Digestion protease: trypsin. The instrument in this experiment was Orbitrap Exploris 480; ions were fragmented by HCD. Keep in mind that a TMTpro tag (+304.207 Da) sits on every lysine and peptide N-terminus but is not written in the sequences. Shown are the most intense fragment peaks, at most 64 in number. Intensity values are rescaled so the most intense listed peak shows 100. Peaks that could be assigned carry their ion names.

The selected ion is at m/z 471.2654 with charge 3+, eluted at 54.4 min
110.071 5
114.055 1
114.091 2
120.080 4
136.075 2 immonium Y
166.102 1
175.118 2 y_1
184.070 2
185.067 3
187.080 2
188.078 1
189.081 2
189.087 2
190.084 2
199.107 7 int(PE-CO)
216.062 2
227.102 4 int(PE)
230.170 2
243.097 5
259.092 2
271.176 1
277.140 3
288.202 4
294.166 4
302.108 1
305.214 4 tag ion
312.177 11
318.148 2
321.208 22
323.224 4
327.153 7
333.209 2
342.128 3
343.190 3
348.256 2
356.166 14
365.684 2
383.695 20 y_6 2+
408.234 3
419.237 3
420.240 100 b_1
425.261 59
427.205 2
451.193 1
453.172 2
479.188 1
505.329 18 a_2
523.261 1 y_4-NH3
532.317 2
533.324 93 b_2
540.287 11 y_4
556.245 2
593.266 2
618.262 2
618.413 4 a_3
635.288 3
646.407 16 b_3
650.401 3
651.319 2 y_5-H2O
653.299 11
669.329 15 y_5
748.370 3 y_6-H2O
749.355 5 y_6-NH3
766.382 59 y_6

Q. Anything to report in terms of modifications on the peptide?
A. Nope.

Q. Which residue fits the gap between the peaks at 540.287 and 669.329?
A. A gap of 129.042 fits glutamate (E), residue mass 129.043.

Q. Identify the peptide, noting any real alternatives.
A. DLLPETTYR (prob. 98%)